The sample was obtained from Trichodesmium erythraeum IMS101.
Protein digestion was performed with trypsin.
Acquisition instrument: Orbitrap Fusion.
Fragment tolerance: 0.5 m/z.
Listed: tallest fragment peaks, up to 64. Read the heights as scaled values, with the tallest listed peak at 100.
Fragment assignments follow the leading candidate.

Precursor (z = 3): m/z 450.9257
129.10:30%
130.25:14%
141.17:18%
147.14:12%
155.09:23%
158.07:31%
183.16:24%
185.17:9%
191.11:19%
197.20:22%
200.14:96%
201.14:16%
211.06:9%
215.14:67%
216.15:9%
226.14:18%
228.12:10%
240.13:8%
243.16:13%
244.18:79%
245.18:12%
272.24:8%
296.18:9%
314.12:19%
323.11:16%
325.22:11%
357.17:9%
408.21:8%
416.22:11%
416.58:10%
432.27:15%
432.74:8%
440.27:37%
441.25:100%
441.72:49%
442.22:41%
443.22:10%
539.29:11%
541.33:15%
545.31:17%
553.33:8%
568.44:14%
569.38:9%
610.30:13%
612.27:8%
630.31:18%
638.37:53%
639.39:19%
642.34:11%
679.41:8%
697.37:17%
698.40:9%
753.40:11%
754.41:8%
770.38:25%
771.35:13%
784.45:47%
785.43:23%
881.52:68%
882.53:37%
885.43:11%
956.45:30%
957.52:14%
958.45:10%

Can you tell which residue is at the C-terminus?
The residue is lysine (K).

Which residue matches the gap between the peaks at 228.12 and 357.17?
The two peaks differ by 129.05; this matches glutamate (E), residue mass 129.04.

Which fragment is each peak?
129.10 y_1-H2O, 147.14 y_1, 200.14 a_2, 211.06 b_2-NH3, 226.14 y_2-H2O, 228.12 b_2, 244.18 y_2, 325.22 y_3-H2O, 357.17 b_3, 440.27 y_4, 441.25 y_8 2+, 553.33 y_10-H2O 2+, 568.44 y_5, 697.37 y_6, 698.40 y_6 isotope, 784.45 y_7, 785.43 y_7 isotope, 881.52 y_8, 882.53 y_8 isotope

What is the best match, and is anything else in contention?
NIEIPSEKPVPK
Match confidence: 0.99

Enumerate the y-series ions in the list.
y1, y2, y4, y5, y6, y7 and y8.

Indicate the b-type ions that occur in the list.
b2 and b3.

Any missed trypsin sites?
None.